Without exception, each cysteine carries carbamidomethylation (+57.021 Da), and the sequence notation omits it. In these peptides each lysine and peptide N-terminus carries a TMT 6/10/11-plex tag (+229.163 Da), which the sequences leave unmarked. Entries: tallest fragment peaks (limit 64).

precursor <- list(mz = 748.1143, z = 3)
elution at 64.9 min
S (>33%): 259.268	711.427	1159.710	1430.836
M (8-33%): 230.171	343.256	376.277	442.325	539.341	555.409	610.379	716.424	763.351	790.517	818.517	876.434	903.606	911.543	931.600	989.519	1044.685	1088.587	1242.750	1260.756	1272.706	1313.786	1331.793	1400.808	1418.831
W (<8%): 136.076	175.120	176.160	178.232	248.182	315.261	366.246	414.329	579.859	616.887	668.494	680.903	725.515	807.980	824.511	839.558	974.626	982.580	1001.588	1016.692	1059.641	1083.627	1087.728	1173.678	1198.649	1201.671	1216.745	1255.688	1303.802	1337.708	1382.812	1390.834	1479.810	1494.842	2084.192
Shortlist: {"KGSSIIN[+0.9840]TASITAYK": 0.99}
PTMs: deamidation on N7 | Precursor mass error: +1.0 ppm | Bonds covered: 12 of 14 | Protein match: Uncharacterized oxidoreductase YhxC (yhxC, P40397) | Taxon: Bacillus subtilis
Peaks accounted for: b7 1159.710, y4 711.427, b10-H2O 1400.808, b5 931.600, a5 903.606, b4 818.517, whole tag 230.171, b8 1260.756, b9 1331.793, y2 539.341, b6 1044.685, y3 610.379, b8-H2O 1242.750, b10 1418.831, y1 376.277, y6 911.543, a4 790.517, b9-H2O 1313.786, y12-NH3 1494.842, y5 824.511, a10 1390.834, y7 982.580, y8 1083.627, a6 1016.692, y9 1198.649, a9 1303.802, b3 2+ 366.246, b12-H2O 2+ 807.980, imm(Y) 136.076

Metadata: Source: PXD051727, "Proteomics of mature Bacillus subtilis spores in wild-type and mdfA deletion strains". Sample from Bacillus subtilis PY79. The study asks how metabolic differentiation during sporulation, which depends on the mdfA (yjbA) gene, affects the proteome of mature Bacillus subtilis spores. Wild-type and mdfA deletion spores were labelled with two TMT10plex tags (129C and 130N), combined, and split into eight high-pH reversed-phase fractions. Conditions of this sample: strain: PY79; material: mature spores; extract: high pH reversed-phase peptide fraction; fraction: 7. Cleaved with trypsin. The mass spectrometer used for acquisition was Orbitrap Fusion.